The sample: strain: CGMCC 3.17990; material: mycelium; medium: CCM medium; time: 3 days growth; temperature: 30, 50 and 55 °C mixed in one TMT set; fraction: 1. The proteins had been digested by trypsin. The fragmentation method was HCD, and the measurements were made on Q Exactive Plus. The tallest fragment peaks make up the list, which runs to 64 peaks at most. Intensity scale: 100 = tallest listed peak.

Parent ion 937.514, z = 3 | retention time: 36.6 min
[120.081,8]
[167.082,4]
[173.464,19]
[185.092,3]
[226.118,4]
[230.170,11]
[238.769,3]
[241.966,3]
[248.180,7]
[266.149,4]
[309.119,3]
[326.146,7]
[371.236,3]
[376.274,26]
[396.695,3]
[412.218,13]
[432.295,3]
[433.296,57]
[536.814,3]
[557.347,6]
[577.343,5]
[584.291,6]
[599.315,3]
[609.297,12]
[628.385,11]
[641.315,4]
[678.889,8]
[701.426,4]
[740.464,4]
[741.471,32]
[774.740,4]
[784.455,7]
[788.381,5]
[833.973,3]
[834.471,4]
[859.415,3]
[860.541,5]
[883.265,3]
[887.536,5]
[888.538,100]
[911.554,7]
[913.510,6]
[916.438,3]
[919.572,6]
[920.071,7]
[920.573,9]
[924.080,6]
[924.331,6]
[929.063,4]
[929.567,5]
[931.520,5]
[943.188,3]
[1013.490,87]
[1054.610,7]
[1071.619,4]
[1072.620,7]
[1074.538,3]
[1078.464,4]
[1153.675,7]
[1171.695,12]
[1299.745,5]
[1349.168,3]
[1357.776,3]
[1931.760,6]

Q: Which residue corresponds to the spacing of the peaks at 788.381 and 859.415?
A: gap=71.034; residue=alanine (A); residue mass=71.037

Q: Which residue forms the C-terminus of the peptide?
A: Lysine, K.

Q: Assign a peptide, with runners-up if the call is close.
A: (+229.16)-VLDALFPSVQGGTVAIPGAFGC(+47.98)GK(+229.16), 0.90

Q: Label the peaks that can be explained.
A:
y1 376.27
y2 433.30
y3 584.29
y4 641.32
y5 788.38
y6 859.42
y7 916.44
y8 1013.49
y10++ 599.32
b3 557.35
b4 628.39
b5 741.47
b6 888.54
b8 1072.62
b9 1171.70
b10 1299.75
b8-H2O 1054.61
b9-H2O 1153.68
a6 860.54
PS-H2O internal 167.08
PS internal 185.09
PGA internal 226.12
PSVQ internal 412.22
imm(F) 120.08
intact tag 230.17

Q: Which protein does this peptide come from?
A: V-type proton ATPase catalytic subunit A (CTHT_0027860, G0S792, Chaetomium thermophilum), residues 431 to 454.

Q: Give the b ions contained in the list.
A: b3, b4, b5, b6, b8, b9 and b10.